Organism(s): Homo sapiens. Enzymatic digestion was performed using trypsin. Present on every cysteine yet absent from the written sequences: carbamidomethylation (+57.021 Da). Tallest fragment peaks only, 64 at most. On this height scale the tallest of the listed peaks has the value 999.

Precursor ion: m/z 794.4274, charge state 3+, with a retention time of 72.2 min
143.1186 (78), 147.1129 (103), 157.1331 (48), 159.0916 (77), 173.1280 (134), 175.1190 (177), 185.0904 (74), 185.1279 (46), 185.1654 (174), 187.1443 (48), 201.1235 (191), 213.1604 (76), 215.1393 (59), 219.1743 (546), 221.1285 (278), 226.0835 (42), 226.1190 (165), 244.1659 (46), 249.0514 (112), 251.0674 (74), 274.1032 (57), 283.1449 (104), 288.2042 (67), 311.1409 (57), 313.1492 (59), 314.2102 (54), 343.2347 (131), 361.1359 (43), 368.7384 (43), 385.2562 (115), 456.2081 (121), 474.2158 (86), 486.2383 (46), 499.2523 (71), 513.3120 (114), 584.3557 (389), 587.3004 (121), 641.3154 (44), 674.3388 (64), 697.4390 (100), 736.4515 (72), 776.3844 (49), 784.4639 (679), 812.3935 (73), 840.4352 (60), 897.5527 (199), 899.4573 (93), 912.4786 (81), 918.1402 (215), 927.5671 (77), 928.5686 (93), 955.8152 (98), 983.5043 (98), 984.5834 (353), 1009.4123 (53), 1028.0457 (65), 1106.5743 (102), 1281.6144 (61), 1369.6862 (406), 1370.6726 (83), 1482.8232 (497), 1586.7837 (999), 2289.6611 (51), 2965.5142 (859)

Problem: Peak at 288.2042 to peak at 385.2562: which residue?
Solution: The gap is 97.0520, which matches proline (P), residue mass 97.0528.

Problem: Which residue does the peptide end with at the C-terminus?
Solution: That is arginine (R).

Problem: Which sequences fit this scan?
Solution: SADSLLSPQPSSNLSLSLAQPLR, very strong, 99%

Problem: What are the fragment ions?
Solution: 175.1190 y(1) +R; 288.2042 y(2) +L; 385.2562 y(3) +P; 513.3120 y(4) +Q; 584.3557 y(5) +A; 697.4390 y(6) +L; 784.4639 y(7) +S; 897.5527 y(8) +L; 984.5834 y(9) +S; 1482.8232 y(14); 274.1032 b(3) +SAD; 361.1359 b(4) +S; 474.2158 b(5) +L; 587.3004 b(6) +L; 674.3388 b(7) +S; 899.4573 b(9) +PQ; 456.2081 b(5)-H2O; 313.1492 internal SPQ; 314.2102 internal SLL; 499.2523 internal PSSNL